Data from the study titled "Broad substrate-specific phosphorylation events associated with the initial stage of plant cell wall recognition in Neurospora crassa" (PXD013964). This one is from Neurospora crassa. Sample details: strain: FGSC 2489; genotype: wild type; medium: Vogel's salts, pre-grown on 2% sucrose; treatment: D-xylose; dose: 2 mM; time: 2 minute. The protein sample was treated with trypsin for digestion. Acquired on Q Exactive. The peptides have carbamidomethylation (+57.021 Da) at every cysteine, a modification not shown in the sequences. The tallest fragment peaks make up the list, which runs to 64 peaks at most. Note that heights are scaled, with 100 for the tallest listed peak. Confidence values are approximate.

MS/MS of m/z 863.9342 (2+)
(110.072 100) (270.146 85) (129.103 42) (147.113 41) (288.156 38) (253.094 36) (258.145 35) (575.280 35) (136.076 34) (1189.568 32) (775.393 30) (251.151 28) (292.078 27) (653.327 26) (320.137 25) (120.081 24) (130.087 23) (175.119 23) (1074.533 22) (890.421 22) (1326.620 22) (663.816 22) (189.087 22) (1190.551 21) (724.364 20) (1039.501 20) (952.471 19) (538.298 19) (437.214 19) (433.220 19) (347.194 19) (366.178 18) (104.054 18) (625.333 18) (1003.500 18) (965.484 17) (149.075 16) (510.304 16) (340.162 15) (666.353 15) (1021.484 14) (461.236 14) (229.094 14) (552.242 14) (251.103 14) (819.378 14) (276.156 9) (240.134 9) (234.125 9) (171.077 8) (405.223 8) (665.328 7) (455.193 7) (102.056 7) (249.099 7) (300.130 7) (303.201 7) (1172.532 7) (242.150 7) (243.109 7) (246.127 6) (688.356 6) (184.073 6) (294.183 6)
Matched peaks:
147.113 → y1
276.156 → y2
347.194 → y3
461.236 → y4
575.280 → y5
688.356 → y6
775.393 → y7
890.421 → y8
1003.500 → y9
1074.533 → y10
1189.568 → y11
1326.620 → y12
663.816 → y12^2
189.087 → b2
288.156 → b3
538.298 → b5
653.327 → b6
724.364 → b7
952.471 → b9
1039.501 → b10
129.103 → y1-H2O
130.087 → y1-NH3
258.145 → y2-H2O
1172.532 → y11-NH3
171.077 → b2-H2O
270.146 → b3-H2O
1021.484 → b10-H2O
510.304 → a5
625.333 → a6
229.094 → internal-NN
251.151 → internal-LH
253.094 → internal-HD
300.130 → internal-NNA
366.178 → internal-LHD
437.214 → internal-LHDA
102.056 → Imm-E
110.072 → Imm-H
Ranking:
1. TSVLHDALN(+0.98)SINNAEK (very strong, 99%)
Chemical formula: C72H119N21O28
Theoretical neutral mass: 1725.8533 Da
Precursor mass error: +0.3 ppm
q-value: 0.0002
Organism: Neurospora crassa